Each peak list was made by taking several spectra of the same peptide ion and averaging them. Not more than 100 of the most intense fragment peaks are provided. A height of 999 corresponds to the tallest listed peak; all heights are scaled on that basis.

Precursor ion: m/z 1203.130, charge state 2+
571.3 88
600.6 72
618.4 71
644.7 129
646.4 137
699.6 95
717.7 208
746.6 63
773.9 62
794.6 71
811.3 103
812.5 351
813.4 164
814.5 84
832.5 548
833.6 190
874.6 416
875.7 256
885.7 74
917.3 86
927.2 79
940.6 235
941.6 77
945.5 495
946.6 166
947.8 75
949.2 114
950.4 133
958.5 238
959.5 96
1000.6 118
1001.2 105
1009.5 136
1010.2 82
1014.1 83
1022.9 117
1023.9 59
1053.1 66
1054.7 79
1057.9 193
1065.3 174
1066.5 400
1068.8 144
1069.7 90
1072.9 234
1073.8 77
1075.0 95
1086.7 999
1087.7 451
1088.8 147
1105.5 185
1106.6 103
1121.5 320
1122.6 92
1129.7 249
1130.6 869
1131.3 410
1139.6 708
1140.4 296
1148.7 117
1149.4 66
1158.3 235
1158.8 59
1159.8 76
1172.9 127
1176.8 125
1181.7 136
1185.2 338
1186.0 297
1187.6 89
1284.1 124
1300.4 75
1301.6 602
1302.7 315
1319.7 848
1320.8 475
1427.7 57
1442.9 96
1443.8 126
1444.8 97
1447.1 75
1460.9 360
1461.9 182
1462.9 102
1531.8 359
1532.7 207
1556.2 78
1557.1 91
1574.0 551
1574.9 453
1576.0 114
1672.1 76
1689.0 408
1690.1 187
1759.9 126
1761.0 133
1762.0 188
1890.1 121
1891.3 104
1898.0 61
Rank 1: LFTFHADIC[+57.0215]TLPDTEKQIKK (very high, 99%)
Modified residues: carbamidomethylation on C9; Explained intensity: 45%; Stretches of unproven order: L1-T3, P12-D13, T14-E15, Q17-K20
Annotated peaks: 600.6 [y10 2+]; 618.4 [a5]; 646.4 [b5]; 832.5 [b7]; 833.6 [b7 isotope]; 874.6 [y7]; 875.7 [y7 isotope]; 945.5 [b8]; 946.6 [b8 isotope]; 949.2 [y16 2+]; 1022.9 [y17 2+]; 1086.7 [y9]; 1087.7 [y9 isotope]; 1105.5 [b9]; 1106.6 [b9 isotope]; 1319.7 [b11]; 1320.8 [b11 isotope]; 1443.8 [y12-NH3]; 1444.8 [y12-NH3 isotope]; 1460.9 [y12]; 1461.9 [y12 isotope]; 1531.8 [b13]; 1532.7 [b13 isotope]; 1574.0 [y13]; 1574.9 [y13 isotope]; 1689.0 [y14]; 1690.1 [y14 isotope]; 1759.9 [y15]; 1761.0 [y15 isotope]; 1762.0 [b15]; 1890.1 [b16]

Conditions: Organism of origin: Bos taurus. Peptides were fragmented with CID. Fragment tolerance: 0.5 m/z.